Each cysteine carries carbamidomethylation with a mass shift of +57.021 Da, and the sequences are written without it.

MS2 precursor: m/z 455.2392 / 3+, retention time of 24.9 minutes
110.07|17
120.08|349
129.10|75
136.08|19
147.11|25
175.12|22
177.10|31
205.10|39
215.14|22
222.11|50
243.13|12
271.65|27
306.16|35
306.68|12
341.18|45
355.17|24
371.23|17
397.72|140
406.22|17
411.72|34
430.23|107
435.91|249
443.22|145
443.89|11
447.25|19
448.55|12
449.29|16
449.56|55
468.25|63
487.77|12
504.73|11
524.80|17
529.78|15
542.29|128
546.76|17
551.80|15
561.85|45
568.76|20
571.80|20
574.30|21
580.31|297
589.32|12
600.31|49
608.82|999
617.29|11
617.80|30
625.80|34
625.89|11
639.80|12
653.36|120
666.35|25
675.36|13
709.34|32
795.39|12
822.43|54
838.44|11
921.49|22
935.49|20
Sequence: FGGQRYIVHMR
Confidence in the match: confident
Molecular formula: C61H94N20O14S
Theoretical neutral mass: 1362.6979 Da
Mass error: -1.6 ppm
Explained intensity: 66%
Annotated peaks:
110.07|17 immonium H
120.08|349 immonium F
129.10|75 none
136.08|19 immonium Y
147.11|25 none
175.12|22 y1
177.10|31 a2
205.10|39 b2
215.14|22 none
222.11|50 y3²⁺
243.13|12 none
271.65|27 y4²⁺
306.16|35 y2
306.68|12 none
341.18|45 none
355.17|24 b6²⁺
371.23|17 none
397.72|140 none
406.22|17 y10³⁺
411.72|34 b7²⁺
430.23|107 none
435.91|249 none
443.22|145 y3
443.89|11 none
447.25|19 none
448.55|12 none
449.29|16 none
449.56|55 precursor-NH3³⁺
468.25|63 none
487.77|12 y7²⁺
504.73|11 none
524.80|17 none
529.78|15 b9²⁺
542.29|128 y4
546.76|17 none
551.80|15 y8²⁺
561.85|45 none
568.76|20 none
571.80|20 y9-NH3²⁺
574.30|21 none
580.31|297 y9²⁺
589.32|12 none
600.31|49 y10-NH3²⁺
608.82|999 y10²⁺
617.29|11 none
617.80|30 none
625.80|34 none
625.89|11 none
639.80|12 none
653.36|120 none
666.35|25 none
675.36|13 none
709.34|32 b6
795.39|12 none
822.43|54 b7
838.44|11 none
921.49|22 b8
935.49|20 none

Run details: Sample conditions: run type: standard. Fragmentation = HCD. No biological sample was used; the peptides were synthesised.